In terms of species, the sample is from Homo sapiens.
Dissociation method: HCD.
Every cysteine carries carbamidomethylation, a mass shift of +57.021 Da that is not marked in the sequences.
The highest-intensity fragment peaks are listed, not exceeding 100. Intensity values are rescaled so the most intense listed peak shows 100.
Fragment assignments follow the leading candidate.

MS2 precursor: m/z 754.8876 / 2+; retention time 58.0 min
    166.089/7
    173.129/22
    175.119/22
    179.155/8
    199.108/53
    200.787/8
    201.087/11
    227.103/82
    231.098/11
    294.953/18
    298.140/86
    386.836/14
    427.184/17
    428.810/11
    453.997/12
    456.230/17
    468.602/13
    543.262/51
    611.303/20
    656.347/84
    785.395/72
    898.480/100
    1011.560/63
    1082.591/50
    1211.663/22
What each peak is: 175.119 -> y1 +R; 456.230 -> y4 +GHS; 543.262 -> y5 +S; 656.347 -> y6 +I; 785.395 -> y7 +E; 898.480 -> y8 +L; 1011.560 -> y9 +L; 1082.591 -> y10 +A; 227.103 -> b2 +PE; 298.140 -> b3 +A; 427.184 -> b4 +Q(deam); 611.303 -> b6 +AL; 199.108 -> a2; 201.087 -> int. EA
What it could be:
  PEAQ(deam)ALLEISGHSR (99%)
Modified residues: deamidation on Q4
Explained intensity: 83%
Cleavages seen: 10 of 13
Neutral mass: 1507.761 Da